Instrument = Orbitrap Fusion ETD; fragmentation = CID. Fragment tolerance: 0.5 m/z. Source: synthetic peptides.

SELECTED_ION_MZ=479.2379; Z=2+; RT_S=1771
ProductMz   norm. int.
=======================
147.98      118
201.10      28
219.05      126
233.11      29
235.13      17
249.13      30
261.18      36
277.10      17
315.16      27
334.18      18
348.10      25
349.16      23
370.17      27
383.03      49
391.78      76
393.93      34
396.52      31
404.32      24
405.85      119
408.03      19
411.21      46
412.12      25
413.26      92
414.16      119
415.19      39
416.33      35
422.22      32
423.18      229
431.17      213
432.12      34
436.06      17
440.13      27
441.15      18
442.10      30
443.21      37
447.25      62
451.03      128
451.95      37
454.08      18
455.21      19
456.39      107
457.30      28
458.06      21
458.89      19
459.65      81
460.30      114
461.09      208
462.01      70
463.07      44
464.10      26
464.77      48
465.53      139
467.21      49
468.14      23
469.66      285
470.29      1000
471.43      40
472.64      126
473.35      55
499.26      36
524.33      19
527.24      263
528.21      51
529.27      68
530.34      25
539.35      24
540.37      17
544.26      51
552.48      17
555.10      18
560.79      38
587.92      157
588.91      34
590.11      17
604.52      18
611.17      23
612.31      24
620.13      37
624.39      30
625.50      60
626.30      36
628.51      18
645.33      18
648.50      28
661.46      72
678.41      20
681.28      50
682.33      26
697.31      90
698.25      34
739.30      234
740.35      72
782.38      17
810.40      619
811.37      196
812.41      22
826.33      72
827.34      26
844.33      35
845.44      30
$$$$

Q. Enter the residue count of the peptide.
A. Length: 8 residues.

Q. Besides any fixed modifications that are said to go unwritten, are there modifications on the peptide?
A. None.

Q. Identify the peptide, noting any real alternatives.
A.
  IYHLPDAE	99%

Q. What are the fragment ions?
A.
147.98: y1
219.05: y2
249.13: a2
405.85: b7²⁺
414.16: b3
415.19: b3 M+1
423.18: y7²⁺
431.17: y4
432.12: y4 M+1
470.29: parent-H2O²⁺
527.24: b4
528.21: b4 M+1
544.26: y5
624.39: b5
681.28: y6
682.33: y6 M+1
739.30: b6
740.35: b6 M+1
810.40: b7
811.37: b7 M+1
826.33: y7-H2O
827.34: y7-H2O M+1
844.33: y7

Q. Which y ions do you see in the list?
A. y1, y2, y4, y5, y6 and y7.